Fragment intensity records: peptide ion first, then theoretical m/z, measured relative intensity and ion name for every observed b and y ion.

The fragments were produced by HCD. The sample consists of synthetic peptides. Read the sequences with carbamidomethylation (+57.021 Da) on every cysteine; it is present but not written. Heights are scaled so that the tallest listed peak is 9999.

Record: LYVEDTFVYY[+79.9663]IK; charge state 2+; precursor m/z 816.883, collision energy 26
BEGIN PEAKS
1) 147.113 800 [y1]
2) 260.197 900 [y2]
3) 277.155 9999 [b2]
4) 376.223 2300 [b3]
5) 503.227 2500 [y3]
6) 505.266 900 [b4]
7) 620.293 1000 [b5]
8) 629.276 500 [y9++]
9) 666.290 4099 [y4]
10) 678.810 1600 [y10++]
11) 721.340 300 [b6]
12) 760.341 1000 [y11++]
13) 765.358 3200 [y5]
14) 868.409 600 [b7]
15) 912.427 3100 [y6]
16) 967.477 300 [b8]
17) 1013.474 2900 [y7]
18) 1128.501 4799 [y8]
19) 1257.544 6298 [y9]
20) 1356.612 8100 [y10]
21) 1486.654 200 [b11]
22) 1519.676 700 [y11]
END PEAKS

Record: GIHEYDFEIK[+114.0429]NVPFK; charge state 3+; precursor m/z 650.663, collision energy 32
BEGIN PEAKS
1) 147.113 2600 [y1]
2) 171.113 800 [b2]
3) 294.181 1899 [y2]
4) 308.172 1999 [b3]
5) 391.234 9999 [y3]
6) 423.745 500 [y6++]
7) 437.214 2400 [b4]
8) 480.287 1600 [y7++]
9) 490.302 1600 [y4]
10) 600.278 1100 [b5]
11) 604.345 3501 [y5]
12) 715.305 3999 [b6]
13) 730.844 800 [b11++]
14) 780.378 500 [b12++]
15) 846.483 4799 [y6]
16) 862.373 3798 [b7]
17) 959.567 2300 [y7]
18) 991.416 5898 [b8]
19) 1088.610 600 [y8]
20) 1104.500 2199 [b9]
END PEAKS

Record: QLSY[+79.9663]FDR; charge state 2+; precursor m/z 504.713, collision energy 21
BEGIN PEAKS
1) 175.119 600 [y1]
2) 242.150 800 [b2]
3) 290.146 800 [y2]
4) 384.142 9999 [y5++]
5) 437.214 1999 [y3]
6) 440.684 400 [y6++]
7) 680.244 1200 [y4]
8) 767.276 3401 [y5]
9) 880.360 300 [y6]
END PEAKS

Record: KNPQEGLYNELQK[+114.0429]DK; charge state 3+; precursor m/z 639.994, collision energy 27
BEGIN PEAKS
1) 147.113 1100 [y1]
2) 243.145 1200 [b2]
3) 262.140 1700 [y2]
4) 299.153 200 [b5++]
5) 316.672 400 [y4++]
6) 327.664 600 [b6++]
7) 373.214 1000 [y5++]
8) 384.206 600 [b7++]
9) 437.735 300 [y6++]
10) 465.738 400 [b8++]
11) 468.257 800 [b4]
12) 494.757 1899 [y7++]
13) 504.278 4599 [y3]
14) 522.759 1000 [b9++]
15) 576.288 1600 [y8++]
16) 587.280 3100 [b10++]
17) 597.299 1400 [b5]
18) 632.336 7201 [y4]
19) 632.830 400 [y9++]
20) 643.822 300 [b11++]
21) 654.321 4399 [b6]
22) 745.420 7299 [y5]
23) 767.405 9999 [b7]
24) 828.921 400 [b13++]
25) 838.418 2900 [y13++]
26) 874.463 4099 [y6]
27) 886.434 600 [b14++]
28) 895.439 1000 [y14++]
29) 930.468 3899 [b8]
30) 988.506 5600 [y7]
31) 1044.511 2099 [b9]
32) 1151.569 1800 [y8]
33) 1173.553 2600 [b10]
34) 1286.638 400 [b11]
35) 1321.675 300 [y10]
END PEAKS

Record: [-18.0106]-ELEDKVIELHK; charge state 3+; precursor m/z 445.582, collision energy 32
BEGIN PEAKS
1) 142.589 100 [y2++]
2) 147.113 2600 [y1]
3) 199.132 800 [y3++]
4) 225.123 3701 [b2]
5) 263.653 400 [y4++]
6) 284.172 8300 [y2]
7) 299.148 200 [b5++]
8) 320.195 1300 [y5++]
9) 354.166 1000 [b3]
10) 369.729 400 [y6++]
11) 397.256 5297 [y3]
12) 433.777 2500 [y7++]
13) 469.193 700 [b4]
14) 491.290 3200 [y8++]
15) 526.298 9999 [y4]
16) 555.811 2700 [y9++]
17) 594.817 100 [b10++]
18) 597.288 1800 [b5]
19) 612.353 200 [y10++]
20) 639.382 7299 [y5]
21) 696.356 7201 [b6]
22) 738.451 2800 [y6]
23) 809.440 900 [b7]
24) 866.546 200 [y7]
25) 938.483 100 [b8]
END PEAKS

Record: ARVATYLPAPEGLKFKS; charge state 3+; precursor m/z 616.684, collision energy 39
BEGIN PEAKS
1) 106.050 200 [y1]
2) 228.146 400 [b2]
3) 234.145 900 [y2]
4) 250.153 100 [b5++]
5) 327.214 100 [b3]
6) 331.685 200 [b6++]
7) 381.213 800 [y3]
8) 388.227 200 [b7++]
9) 398.251 200 [b4]
10) 453.258 2199 [y8++]
11) 488.777 200 [y9++]
12) 499.299 2600 [b5]
13) 509.308 1300 [y4]
14) 537.303 500 [y10++]
15) 622.392 200 [y5]
16) 662.362 9999 [b6]
17) 679.414 1200 [y6]
18) 775.446 6801 [b7]
19) 808.456 700 [y7]
20) 872.499 300 [b8]
21) 905.509 2400 [y8]
22) 943.536 1000 [b9]
23) 976.546 400 [y9]
24) 1073.599 700 [y10]
END PEAKS

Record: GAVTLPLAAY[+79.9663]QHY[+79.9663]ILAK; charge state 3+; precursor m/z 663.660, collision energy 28
BEGIN PEAKS
1) 147.113 300 [y1]
2) 218.150 400 [y2]
3) 228.134 700 [b3]
4) 329.182 600 [b4]
5) 331.234 200 [y3]
6) 442.266 200 [b5]
7) 633.770 200 [y9++]
8) 669.288 1200 [y10++]
9) 725.830 500 [y11++]
10) 774.357 9999 [y12++]
11) 824.407 200 [y6]
12) 830.899 1400 [y13++]
13) 881.422 1500 [y14++]
14) 930.957 200 [y15++]
15) 1195.495 200 [y8]
16) 1266.532 300 [y9]
17) 1337.569 200 [y10]
END PEAKS

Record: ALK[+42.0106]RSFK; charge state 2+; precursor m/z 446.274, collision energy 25
BEGIN PEAKS
1) 147.113 4899 [y1]
2) 185.128 2700 [b2]
3) 294.181 1100 [y2]
4) 299.687 200 [b5++]
5) 354.214 2800 [y5++]
6) 355.234 900 [b3]
7) 373.221 500 [b6++]
8) 381.213 900 [y3]
9) 410.756 6401 [y6++]
10) 511.335 1100 [b4]
11) 537.314 1899 [y4]
12) 598.367 1700 [b5]
13) 707.420 9999 [y5]
14) 745.436 8598 [b6]
15) 820.504 600 [y6]
END PEAKS

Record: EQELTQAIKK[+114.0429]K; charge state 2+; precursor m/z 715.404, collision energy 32
BEGIN PEAKS
1) 147.113 1400 [y1]
2) 258.108 4199 [b2]
3) 387.151 4299 [b3]
4) 389.251 5497 [y2]
5) 415.266 200 [y6++]
6) 465.790 1800 [y7++]
7) 500.235 800 [b4]
8) 517.346 6801 [y3]
9) 522.332 1400 [y8++]
10) 586.854 2300 [y9++]
11) 601.283 500 [b5]
12) 630.430 3601 [y4]
13) 650.883 1100 [y10++]
14) 701.467 5800 [y5]
15) 729.341 300 [b6]
16) 800.378 800 [b7]
17) 829.525 3401 [y6]
18) 930.573 9999 [y7]
19) 1043.657 3999 [y8]
20) 1172.700 4399 [y9]
21) 1283.695 500 [b10]
END PEAKS

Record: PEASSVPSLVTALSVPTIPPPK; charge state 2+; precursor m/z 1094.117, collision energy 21
BEGIN PEAKS
1) 227.103 300 [b2]
2) 298.140 500 [b3]
3) 341.218 400 [y3]
4) 385.172 500 [b4]
5) 438.271 9398 [y4]
6) 472.204 700 [b5]
7) 571.272 5800 [b6]
8) 749.456 3999 [y7]
9) 808.985 500 [y16++]
10) 848.524 900 [y8]
11) 868.441 800 [b9]
12) 935.556 1700 [y9]
13) 967.509 1400 [b10]
14) 1048.640 1500 [y10]
15) 1068.557 500 [b11]
16) 1119.677 800 [y11]
17) 1139.594 700 [b12]
18) 1220.725 2199 [y12]
19) 1252.678 1000 [b13]
20) 1319.793 1400 [y13]
21) 1339.710 800 [b14]
22) 1432.877 200 [y14]
23) 1438.779 1600 [b15]
24) 1519.909 200 [y15]
25) 1616.962 9999 [y16]
26) 1716.031 200 [y17]
27) 1749.963 3899 [b18]
END PEAKS

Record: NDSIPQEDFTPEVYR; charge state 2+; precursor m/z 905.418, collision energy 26
BEGIN PEAKS
1) 175.119 200 [y1]
2) 230.077 2600 [b2]
3) 317.109 1999 [b3]
4) 338.182 400 [y2]
5) 430.193 500 [b4]
6) 437.251 200 [y3]
7) 642.299 100 [y10++]
8) 663.346 1500 [y5]
9) 690.825 8100 [y11++]
10) 747.367 400 [y12++]
11) 764.394 700 [y6]
12) 911.462 800 [y7]
13) 1026.489 800 [y8]
14) 1155.532 1000 [y9]
15) 1283.590 300 [y10]
16) 1380.643 9999 [y11]
END PEAKS

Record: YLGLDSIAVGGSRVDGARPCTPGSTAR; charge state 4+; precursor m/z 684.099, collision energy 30
BEGIN PEAKS
1) 175.119 290 [y1]
2) 277.155 1305 [b2]
3) 334.176 1014 [b3]
4) 601.296 290 [y18+++]
5) 615.804 1594 [y12++]
6) 634.318 435 [y19+++]
7) 657.997 1014 [y20+++]
8) 695.692 580 [y21+++]
9) 724.703 1883 [y22+++]
10) 763.045 3044 [y23+++]
11) 800.740 870 [y24+++]
12) 819.747 9999 [y25+++]
13) 857.442 870 [y26+++]
END PEAKS